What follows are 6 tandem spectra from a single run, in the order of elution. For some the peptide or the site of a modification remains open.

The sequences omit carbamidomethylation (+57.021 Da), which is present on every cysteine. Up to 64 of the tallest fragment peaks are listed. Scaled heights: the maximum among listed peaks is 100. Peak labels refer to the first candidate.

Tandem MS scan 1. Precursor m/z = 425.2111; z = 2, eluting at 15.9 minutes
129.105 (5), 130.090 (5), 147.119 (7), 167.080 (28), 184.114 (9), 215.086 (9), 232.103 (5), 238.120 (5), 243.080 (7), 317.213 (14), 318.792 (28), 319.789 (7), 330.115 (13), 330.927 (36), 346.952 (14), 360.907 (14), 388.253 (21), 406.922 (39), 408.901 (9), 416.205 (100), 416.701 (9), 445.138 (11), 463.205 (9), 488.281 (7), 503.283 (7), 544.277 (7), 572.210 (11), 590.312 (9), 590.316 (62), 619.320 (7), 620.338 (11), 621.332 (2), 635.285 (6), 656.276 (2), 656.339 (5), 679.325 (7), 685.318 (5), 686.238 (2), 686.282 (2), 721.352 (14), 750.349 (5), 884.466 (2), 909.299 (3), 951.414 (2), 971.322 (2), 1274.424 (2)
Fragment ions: 416.205 -> parent-H2O++, 590.316 -> y6, 388.253 -> y4, 317.213 -> y3, 721.352 -> y7, 330.115 -> b3-NH3, 445.138 -> b4-NH3, 572.210 -> b6-H2O, 416.701 -> parent-NH3++, 243.080 -> b2-NH3, 503.283 -> y5, 686.282 -> b7-NH3
Plausible peptides:
1. QMSDAGIK - 95%
Backbone bonds with an ion: 5 of 7
Neutral mass: 848.408 Da

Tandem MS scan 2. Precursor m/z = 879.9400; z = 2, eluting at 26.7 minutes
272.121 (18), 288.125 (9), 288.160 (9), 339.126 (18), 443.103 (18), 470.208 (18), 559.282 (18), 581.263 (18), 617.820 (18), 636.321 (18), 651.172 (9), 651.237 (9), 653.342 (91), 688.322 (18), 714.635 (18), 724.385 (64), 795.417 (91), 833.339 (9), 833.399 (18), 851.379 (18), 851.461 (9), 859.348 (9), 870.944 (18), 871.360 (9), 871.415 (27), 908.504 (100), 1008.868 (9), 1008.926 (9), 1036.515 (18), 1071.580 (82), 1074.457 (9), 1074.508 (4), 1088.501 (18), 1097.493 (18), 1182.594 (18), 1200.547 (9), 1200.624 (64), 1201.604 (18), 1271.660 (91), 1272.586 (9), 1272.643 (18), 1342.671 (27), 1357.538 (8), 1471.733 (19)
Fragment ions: 1071.580 -> y9, 1200.624 -> y10, 559.282 -> b5, 870.944 -> parent-H2O++, 1182.594 -> y10-H2O, 1272.643 -> b11
Plausible peptides:
1. SNTKQEQNRSVQSPR - 60%
Neutral mass: 1757.865 Da

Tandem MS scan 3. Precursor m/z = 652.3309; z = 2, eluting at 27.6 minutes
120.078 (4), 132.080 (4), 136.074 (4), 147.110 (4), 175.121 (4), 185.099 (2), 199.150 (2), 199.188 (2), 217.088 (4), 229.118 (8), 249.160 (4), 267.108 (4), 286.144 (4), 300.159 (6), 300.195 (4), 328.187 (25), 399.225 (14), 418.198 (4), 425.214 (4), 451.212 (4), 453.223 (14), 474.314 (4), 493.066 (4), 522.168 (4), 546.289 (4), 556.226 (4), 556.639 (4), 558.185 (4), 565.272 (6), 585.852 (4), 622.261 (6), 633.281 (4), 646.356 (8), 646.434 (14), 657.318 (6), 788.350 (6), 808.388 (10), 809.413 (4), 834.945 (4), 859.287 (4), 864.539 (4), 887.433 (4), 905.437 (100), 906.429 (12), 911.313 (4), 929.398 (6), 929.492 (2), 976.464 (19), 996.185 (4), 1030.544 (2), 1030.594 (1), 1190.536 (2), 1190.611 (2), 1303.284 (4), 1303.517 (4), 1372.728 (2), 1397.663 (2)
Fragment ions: 905.437 -> y9, 328.187 -> b3, 976.464 -> y10, 399.225 -> b4, 453.223 -> y9++, 808.388 -> y8, 229.118 -> b2, 120.078 -> imm. F, 147.110 -> y1, 300.195 -> a3, 887.433 -> y9-H2O
Plausible peptides:
1. IDVAPPSSFADGK - 85%
Backbone bonds with an ion: 5 of 12
Neutral mass: 1302.647 Da

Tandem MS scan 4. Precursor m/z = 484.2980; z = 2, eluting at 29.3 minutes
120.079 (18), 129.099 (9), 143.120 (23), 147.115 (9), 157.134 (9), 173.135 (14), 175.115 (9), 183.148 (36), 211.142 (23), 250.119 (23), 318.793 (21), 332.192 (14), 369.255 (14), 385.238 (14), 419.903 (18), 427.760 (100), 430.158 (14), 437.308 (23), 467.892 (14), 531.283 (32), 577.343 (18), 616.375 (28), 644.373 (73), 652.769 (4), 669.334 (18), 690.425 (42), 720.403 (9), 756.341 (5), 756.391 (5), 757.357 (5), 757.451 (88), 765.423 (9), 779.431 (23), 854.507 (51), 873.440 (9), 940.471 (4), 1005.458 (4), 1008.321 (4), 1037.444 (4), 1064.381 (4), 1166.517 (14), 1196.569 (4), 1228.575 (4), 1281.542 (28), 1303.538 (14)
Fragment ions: 427.760 -> y7++, 757.451 -> y6, 644.373 -> y5, 854.507 -> y7, 183.148 -> a2, 531.283 -> y4, 211.142 -> b2, 437.308 -> b4, 175.115 -> y1
Plausible peptides:
1. LPIIEVQR - 65%
Neutral mass: 966.581 Da

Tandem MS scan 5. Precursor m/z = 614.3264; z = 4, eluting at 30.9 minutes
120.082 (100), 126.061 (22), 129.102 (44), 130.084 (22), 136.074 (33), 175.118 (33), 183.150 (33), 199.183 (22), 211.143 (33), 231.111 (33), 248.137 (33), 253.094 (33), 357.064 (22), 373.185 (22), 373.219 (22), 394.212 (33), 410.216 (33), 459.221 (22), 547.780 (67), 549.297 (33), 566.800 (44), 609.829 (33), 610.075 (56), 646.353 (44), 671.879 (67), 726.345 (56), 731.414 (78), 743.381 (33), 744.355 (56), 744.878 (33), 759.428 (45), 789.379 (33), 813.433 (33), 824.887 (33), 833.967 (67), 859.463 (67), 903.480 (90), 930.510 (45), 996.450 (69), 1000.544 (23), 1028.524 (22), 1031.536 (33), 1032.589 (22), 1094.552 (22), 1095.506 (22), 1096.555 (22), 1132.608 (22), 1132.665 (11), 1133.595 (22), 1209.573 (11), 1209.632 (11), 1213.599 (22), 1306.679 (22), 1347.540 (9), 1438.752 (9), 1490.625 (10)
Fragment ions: 120.082 -> imm. F, 731.414 -> y6, 996.450 -> b9-NH3, 833.967 -> y16++, 547.780 -> b10-H2O++, 671.879 -> y12++, 859.463 -> y7, 610.075 -> parent-NH3++++, 930.510 -> y8, 566.800 -> y10++, 248.137 -> a2, 253.094 -> internal DH, 609.829 -> parent-H2O++++, 1031.536 -> y9, 130.084 -> y1-NH3, 1094.552 -> b10-H2O, 1132.608 -> y10, 1209.632 -> b11
Plausible peptides:
1. QFFIDHPGAVPITTAQGEELRK - 90%
Backbone bonds with an ion: 8 of 21
Neutral mass: 2453.276 Da

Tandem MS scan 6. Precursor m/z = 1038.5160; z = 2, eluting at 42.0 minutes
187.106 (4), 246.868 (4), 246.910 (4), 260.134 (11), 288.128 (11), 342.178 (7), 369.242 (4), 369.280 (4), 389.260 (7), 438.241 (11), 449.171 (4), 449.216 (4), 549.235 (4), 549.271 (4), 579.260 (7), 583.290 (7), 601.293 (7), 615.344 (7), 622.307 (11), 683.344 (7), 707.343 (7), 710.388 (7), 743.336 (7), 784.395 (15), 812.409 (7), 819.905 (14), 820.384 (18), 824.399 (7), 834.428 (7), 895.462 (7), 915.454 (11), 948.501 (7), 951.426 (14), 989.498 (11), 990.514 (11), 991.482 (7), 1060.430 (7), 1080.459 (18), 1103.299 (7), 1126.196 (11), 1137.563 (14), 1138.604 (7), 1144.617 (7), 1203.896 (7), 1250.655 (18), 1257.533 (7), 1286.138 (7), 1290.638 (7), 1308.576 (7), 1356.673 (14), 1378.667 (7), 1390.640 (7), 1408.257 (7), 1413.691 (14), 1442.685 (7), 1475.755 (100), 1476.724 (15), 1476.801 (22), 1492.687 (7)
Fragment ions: 1475.755 -> y14, 260.134 -> a2, 288.128 -> b2, 583.290 -> b5-H2O, 601.293 -> b5, 948.501 -> y9, 1378.667 -> y13, 1442.685 -> b13
Plausible peptides:
1. TWVDVPGEMIVTNLTTGDK - 30%
Neutral mass: 2075.017 Da

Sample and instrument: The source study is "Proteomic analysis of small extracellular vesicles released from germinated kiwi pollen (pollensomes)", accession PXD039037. The analysed material came from Actinidia chinensis. Sample conditions: material: extracellular vesicles from pollen; treatment: germinated pollen; medium: germination medium (10% sucrose, boric acid, calcium nitrate). Protease used: trypsin. The data come from TripleTOF 6600.